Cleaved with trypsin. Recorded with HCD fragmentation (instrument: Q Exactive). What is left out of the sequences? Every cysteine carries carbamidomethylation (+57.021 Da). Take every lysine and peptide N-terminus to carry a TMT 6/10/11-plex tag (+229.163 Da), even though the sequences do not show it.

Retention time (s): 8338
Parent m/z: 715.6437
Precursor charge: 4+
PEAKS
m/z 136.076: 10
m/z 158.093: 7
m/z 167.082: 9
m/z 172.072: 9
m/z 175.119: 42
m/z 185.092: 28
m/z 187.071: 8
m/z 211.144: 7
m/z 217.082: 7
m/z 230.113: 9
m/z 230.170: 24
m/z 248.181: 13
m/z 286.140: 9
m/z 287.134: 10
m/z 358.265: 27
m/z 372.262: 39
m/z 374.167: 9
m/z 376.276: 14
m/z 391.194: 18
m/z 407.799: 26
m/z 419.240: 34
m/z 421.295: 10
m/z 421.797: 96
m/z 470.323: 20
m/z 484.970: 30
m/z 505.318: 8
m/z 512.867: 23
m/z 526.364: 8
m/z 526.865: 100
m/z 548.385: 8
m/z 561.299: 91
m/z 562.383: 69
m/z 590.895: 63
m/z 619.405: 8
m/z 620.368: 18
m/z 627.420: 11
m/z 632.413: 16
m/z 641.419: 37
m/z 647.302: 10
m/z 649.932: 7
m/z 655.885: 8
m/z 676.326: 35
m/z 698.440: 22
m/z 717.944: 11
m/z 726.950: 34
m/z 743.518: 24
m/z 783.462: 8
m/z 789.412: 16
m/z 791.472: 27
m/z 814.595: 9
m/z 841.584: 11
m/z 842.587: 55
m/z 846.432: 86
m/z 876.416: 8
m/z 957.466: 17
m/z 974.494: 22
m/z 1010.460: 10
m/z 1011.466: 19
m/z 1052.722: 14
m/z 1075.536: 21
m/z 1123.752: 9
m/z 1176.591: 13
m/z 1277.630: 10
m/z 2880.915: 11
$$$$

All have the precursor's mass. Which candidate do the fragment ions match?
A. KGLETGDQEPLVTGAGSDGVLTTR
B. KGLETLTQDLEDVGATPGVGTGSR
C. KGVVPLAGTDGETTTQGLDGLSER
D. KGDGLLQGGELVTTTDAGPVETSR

Which one? C, KGVVPLAGTDGETTTQGLDGLSER. A count of matched b and y ions gives 1 for A, 1 for B, 21 for C and 1 for D.

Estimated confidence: very strong, 99%
Peaks accounted for:
y1+ 175.119
y3+ 391.194
y5+ 561.299
y6+ 676.326
y7+ 789.412
y8+ 846.432
y9+ 974.494
y10+ 1075.536
y11+ 1176.591
y12+ 1277.630
b3+ 743.518
b3++ 372.262
b4+ 842.587
b4++ 421.797
b5++ 470.323
b6+ 1052.722
b6++ 526.865
b7+ 1123.752
b7++ 562.383
b8++ 590.895
b9++ 641.419
y1-NH3+ 158.093
y2-NH3+ 287.134
y3-NH3+ 374.167
y9-NH3+ 957.466
b2-NH3+ 627.420
b9-H2O++ 632.413
a4+ 814.595
internal GE 187.071
internal PL 211.144
internal TD 217.082
internal TQ 230.113
internal GLD 286.140
cleaved tag 230.170